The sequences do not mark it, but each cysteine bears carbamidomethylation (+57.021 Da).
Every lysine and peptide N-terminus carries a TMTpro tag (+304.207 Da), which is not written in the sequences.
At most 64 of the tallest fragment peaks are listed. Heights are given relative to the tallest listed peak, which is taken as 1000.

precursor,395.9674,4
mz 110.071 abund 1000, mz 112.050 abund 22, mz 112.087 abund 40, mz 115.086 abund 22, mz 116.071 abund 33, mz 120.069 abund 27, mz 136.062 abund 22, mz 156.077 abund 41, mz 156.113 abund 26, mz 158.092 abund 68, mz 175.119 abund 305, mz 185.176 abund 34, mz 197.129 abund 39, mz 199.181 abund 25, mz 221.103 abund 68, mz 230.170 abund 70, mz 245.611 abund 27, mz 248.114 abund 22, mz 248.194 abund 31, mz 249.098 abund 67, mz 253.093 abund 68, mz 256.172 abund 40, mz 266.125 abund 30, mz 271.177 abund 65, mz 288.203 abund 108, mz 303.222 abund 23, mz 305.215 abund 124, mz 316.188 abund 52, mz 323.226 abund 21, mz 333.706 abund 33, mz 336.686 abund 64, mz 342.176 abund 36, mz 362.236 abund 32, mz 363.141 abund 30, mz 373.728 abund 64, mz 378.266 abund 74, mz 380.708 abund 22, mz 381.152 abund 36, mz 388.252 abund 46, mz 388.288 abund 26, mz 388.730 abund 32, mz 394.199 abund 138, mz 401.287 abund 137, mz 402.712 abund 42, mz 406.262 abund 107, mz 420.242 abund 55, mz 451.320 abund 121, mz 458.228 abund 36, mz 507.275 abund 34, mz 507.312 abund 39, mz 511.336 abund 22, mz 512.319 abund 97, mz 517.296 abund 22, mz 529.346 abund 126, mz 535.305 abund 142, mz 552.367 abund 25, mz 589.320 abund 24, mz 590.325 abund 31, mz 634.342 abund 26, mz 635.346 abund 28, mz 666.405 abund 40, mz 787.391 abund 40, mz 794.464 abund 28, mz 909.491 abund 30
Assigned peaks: y(1) +R 175.119; y(2) +L 288.203; y(3) +L 401.287; y(4) +Q 529.346; y(5) +H 666.405; y(5)(2+) 333.706; y(6) +Q 794.464; y(7) +D 909.491; b(1) +T 406.262; b(2) +E 535.305; b(3)(2+) +H 336.686; b(4) +D 787.391; b(4)(2+) 394.199; b(5)(2+) +Q 458.228; y(1)-NH3 158.092; y(2)-NH3 271.177; y(4)-H2O 511.336; y(4)-NH3 512.319; b(2)-H2O 517.296; a(1) 378.266; a(2) 507.312; internal-HD 253.093; internal-QH 266.125; internal-HDQ 381.152; imm. H 110.071; imm. R-NH3 112.087; cleaved tag 305.215
Rank 1: TEHDQHQLLR
Estimated probability: 0.99
Lower-ranked matches: none found
Calculated monoisotopic mass: 1579.8391 Da | Mass error: +0.9 ppm | Intensity explained: 69% | Protein: G patch domain-containing protein 2 (GPATCH2, Q9NW75) | Species: Homo sapiens | Observed mass: 1579.840 Da

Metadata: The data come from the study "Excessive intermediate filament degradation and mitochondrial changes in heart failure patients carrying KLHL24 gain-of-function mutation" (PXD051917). The material is from Homo sapiens. The digesting enzyme was trypsin. MS instrument: Orbitrap Exploris 480 | fragmentation: HCD.